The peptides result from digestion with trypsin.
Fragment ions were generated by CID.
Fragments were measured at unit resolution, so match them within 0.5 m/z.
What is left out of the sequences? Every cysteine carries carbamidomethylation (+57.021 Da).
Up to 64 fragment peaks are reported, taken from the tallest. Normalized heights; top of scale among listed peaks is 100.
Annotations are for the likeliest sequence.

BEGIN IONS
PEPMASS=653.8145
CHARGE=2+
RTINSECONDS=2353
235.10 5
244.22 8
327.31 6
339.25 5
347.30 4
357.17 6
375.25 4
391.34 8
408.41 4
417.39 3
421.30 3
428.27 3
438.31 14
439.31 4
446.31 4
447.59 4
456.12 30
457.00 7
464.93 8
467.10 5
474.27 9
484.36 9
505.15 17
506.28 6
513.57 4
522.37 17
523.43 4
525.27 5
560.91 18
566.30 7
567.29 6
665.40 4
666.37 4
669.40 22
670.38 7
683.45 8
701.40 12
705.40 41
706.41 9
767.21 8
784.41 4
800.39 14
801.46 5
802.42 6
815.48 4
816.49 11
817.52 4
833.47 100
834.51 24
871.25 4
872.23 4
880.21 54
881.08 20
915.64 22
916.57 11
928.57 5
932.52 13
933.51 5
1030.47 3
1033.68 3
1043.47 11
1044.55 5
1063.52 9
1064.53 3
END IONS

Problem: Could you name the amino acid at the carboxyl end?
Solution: K = lysine.

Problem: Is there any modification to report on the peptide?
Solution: Yes, as follows: oxidation on M10.

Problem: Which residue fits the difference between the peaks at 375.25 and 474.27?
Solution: The two peaks differ by 99.02; this matches valine (V), residue mass 99.07.

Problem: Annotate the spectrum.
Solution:
m/z 833.47: y(7)
m/z 705.40: y(6)
m/z 456.12: b(5)-H2O
m/z 834.51: y(7) iso1
m/z 560.91: y(10)++
m/z 505.15: y(4)
m/z 932.52: y(8)
m/z 701.40: b(7)
m/z 816.49: y(7)-NH3
m/z 474.27: b(5)
m/z 1063.52: b(10)
m/z 706.41: y(6) iso1
m/z 244.22: y(2)
m/z 391.34: y(3)
m/z 683.45: b(7)-H2O
m/z 457.00: b(5)-H2O iso1
m/z 506.28: y(4) iso1
m/z 357.17: b(4)-H2O
m/z 802.42: b(8)
m/z 933.51: y(8) iso1
m/z 817.52: y(7)-NH3 iso1
m/z 375.25: b(4)
m/z 784.41: b(8)-H2O
m/z 446.31: a(5)
m/z 815.48: y(7)-H2O
m/z 417.39: y(7)++
m/z 1033.68: y(9)
m/z 1064.53: b(10) iso1

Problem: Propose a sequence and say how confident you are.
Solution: GESTVQVTNM[Oxidation]PK (fairly confident, 90%)